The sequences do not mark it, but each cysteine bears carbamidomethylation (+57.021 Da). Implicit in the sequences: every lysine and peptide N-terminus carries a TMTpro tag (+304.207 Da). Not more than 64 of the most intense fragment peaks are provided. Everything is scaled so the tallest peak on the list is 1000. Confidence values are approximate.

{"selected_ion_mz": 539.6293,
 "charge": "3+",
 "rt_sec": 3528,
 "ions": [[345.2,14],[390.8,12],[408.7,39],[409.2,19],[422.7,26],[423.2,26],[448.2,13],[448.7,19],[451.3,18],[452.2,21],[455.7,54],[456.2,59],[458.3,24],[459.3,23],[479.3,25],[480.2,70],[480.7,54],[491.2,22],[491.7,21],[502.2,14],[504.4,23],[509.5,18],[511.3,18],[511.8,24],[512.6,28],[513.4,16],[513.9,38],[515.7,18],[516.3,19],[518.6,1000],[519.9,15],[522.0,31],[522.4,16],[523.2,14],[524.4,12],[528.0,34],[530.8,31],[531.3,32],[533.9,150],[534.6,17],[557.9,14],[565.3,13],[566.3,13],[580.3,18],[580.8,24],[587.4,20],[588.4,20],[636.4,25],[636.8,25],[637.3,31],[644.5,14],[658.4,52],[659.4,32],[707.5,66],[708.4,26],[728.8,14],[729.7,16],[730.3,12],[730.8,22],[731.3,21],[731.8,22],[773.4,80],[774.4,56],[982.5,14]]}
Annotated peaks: b1 452.2; y4 458.3; y10-NH3++ 518.6; precursor-H2O+++ 533.9; y5 587.4; b3 636.4; b9++ 636.8; y6 658.4; b4 707.5; b4 13C 708.4; y7 773.4
Best match: M[+15.9949]LAAHDAELLGR
Posterior probability: 0.99
Modified residues: oxidation on M1 | Chemical formula: C63[13C]7H118N18[15N]2O21S | Calculated monoisotopic mass: 1615.8677 Da | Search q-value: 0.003 | Protein match: N5-carboxyaminoimidazole ribonucleotide mutase (purE, A0A291Q971) | Position in protein: 121-132 | Neutral mass: 1615.866 Da | Order taken from the database: L2-A3, L10-R12

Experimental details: Species of origin: Streptomyces formicae. Experimental condition: material: whole-cell biomass; medium: SFM agar; time: 5 days growth. The digesting enzyme was trypsin. How were the spectra acquired? On Orbitrap Eclipse, using CID. MS2 resolution: low (0.5 m/z tolerance).